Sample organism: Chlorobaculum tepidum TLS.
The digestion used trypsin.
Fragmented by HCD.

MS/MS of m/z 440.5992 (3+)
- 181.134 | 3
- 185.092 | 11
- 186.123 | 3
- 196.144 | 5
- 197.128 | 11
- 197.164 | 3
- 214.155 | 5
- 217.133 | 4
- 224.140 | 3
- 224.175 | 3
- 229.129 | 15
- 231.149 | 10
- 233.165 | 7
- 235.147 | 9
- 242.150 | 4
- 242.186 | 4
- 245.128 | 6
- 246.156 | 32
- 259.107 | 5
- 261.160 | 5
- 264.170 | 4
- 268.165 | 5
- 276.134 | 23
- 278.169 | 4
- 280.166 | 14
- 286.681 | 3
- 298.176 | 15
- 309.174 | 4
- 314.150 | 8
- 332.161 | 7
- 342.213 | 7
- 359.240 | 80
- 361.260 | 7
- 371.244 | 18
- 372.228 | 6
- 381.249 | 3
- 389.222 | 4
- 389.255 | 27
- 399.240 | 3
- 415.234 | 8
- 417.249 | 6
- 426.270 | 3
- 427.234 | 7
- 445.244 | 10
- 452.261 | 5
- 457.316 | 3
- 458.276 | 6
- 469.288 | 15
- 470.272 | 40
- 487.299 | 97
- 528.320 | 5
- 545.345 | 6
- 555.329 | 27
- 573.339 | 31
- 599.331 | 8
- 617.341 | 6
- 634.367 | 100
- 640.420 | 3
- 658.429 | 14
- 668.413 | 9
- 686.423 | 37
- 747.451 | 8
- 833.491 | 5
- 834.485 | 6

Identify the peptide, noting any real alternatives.
* KLFPSIFQLAR [near certain]

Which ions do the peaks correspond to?
185.092 internal PS; 186.123 b3-H2O++; 214.155 internal QL-CO; 217.133 internal FP-CO; 224.175 b2-H2O; 229.129 y2-NH3; 233.165 internal LF-CO; 235.147 b4-NH3++; 242.150 internal QL; 242.186 b2; 245.128 internal FP; 246.156 y2; 261.160 internal LF; 276.134 internal FQ; 278.169 b5-H2O++; 280.166 internal PSI-H2O; 298.176 internal PSI; 309.174 y5-NH3++; 314.150 internal FPS-H2O; 332.161 internal FPS; 342.213 y3-NH3; 359.240 y3; 361.260 a3; 371.244 b3-H2O; 372.228 b3-NH3; 389.222 internal IFQ; 389.255 b3; 417.249 b7++; 445.244 internal LFPS; 469.288 y4-H2O; 470.272 y4-NH3; 487.299 y4; 545.345 a5; 555.329 b5-H2O; 573.339 b5; 617.341 y5-NH3; 634.367 y5; 658.429 a6; 668.413 b6-H2O; 686.423 b6; 747.451 y6; 833.491 b7; 834.485 y7

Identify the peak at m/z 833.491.
Peak at m/z 833.491, assigned b7: the first 7 residues (KLFPSIF), charge 1+.

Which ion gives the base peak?
The peak at m/z 634.367 is assigned to y5, which represents the last 5 residues (FQLAR), charge 1+.